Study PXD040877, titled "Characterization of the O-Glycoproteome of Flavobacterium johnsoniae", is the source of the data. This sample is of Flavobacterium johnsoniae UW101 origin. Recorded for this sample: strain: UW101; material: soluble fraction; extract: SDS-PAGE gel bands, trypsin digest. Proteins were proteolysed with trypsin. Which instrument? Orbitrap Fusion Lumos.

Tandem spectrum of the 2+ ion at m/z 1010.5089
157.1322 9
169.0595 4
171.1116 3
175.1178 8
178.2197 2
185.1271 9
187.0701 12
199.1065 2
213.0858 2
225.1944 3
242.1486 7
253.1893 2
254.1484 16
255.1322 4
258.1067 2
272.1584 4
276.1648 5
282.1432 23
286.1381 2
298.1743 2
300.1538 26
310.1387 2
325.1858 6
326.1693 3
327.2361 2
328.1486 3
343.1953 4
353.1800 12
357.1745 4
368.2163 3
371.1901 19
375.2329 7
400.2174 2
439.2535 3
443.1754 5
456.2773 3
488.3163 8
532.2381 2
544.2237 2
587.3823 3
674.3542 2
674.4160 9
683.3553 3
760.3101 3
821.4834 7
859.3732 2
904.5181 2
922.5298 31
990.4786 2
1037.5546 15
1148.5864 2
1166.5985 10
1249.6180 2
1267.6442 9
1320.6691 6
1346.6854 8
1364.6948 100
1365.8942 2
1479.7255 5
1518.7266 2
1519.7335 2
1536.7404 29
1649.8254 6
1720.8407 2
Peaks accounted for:
y1: 175.1178
y2: 276.1648
y3: 375.2329
y4: 488.3163
y5: 587.3823
y6: 674.4160
y7: 821.4834
y8: 922.5298
y9: 1037.5546
y10: 1166.5985
y11: 1267.6442
y12: 1364.6948
y13: 1479.7255
y14: 1536.7404
y15: 1649.8254
b2: 187.0701
b3: 300.1538
b4: 371.1901
y8-H2O: 904.5181
y10-H2O: 1148.5864
y12-H2O: 1346.6854
y14-H2O: 1518.7266
b2-H2O: 169.0595
b3-H2O: 282.1432
b4-H2O: 353.1800
a3: 272.1584
a4: 343.1953
int IA-CO: 157.1322
int GI: 171.1116
int IA: 185.1271
int PT: 199.1065
int DP: 213.0858
int GIA: 242.1486
int IGD: 286.1381
int PTE-H2O: 310.1387
int PTE: 328.1486
int AIGD: 357.1745
int DPTE: 443.1754
int PTEDT: 544.2237
y14-H2O 13C: 1519.7335
Best hit: EGIAIGDPTEDTFSVIVTR
Confidence: 99%
Molecular formula: C88H142N22O32
Calculated monoisotopic mass: 2019.0161 Da
Share of listed intensity explained: 85%
Bonds covered: 17 of 18
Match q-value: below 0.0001
Source protein: Glycosyl hydrolase, BNR repeat-containing protein (Fjoh_4778, A5FAJ8)
Residues: 151-169
Taxon: Flavobacterium johnsoniae